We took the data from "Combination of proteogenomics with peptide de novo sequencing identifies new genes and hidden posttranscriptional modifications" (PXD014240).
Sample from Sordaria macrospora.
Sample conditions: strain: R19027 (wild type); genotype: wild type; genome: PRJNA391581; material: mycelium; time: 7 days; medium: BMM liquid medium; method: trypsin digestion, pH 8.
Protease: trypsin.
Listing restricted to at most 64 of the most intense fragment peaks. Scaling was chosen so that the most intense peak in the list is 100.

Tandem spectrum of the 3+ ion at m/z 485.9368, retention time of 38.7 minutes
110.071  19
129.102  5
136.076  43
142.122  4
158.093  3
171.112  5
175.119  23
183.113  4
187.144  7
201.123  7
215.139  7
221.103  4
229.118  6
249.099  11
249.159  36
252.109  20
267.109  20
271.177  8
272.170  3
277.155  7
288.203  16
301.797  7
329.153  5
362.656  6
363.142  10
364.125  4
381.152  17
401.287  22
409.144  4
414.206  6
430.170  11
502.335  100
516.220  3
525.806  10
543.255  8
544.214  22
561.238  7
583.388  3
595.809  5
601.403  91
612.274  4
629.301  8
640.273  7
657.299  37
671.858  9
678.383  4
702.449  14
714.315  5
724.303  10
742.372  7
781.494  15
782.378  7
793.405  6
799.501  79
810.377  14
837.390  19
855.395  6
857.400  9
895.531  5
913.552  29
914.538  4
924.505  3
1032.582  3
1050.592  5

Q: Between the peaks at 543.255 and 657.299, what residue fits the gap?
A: Spacing 114.044 -> asparagine (N), residue mass 114.043.

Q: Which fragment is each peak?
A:
y1+ +R	175.119
y2+ +L	288.203
y3+ +L	401.287
y4+ +T	502.335
y5+ +V	601.403
y6+ +T	702.449
y7+ +P	799.501
y8+ +N	913.552
y9++ +H	525.806
y11++ +YE	671.858
b2+ +LY	277.155
b4+ +EH	543.255
b5+ +N	657.299
b5++	329.153
b7+ +PT	855.395
y1-NH3+	158.093
y2-NH3+	271.177
y5-H2O+	583.388
y7-H2O+	781.494
y8-H2O+	895.531
b5-NH3+	640.273
b7-H2O+	837.390
a2+	249.159
a5+	629.301
int. TV-H2O	183.113
int. TL-CO	187.144
int. TV	201.123
int. TL	215.139
int. EH-H2O	249.099
int. HN	252.109
int. EH	267.109
int. EHN-H2O	363.142
int. EHN	381.152
int. YEH	430.170
int. YEHN	544.214
immonium H	110.071
immonium Y	136.076

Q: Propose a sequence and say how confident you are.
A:
- LYEHNPTVTLLR 0.99

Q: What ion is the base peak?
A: The peak at m/z 502.335 belongs to y4+, i.e. the last 4 residues (TLLR), charge 1+.

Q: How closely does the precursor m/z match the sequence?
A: Referenced to the computed m/z of 485.9367, the error is +0.3 ppm.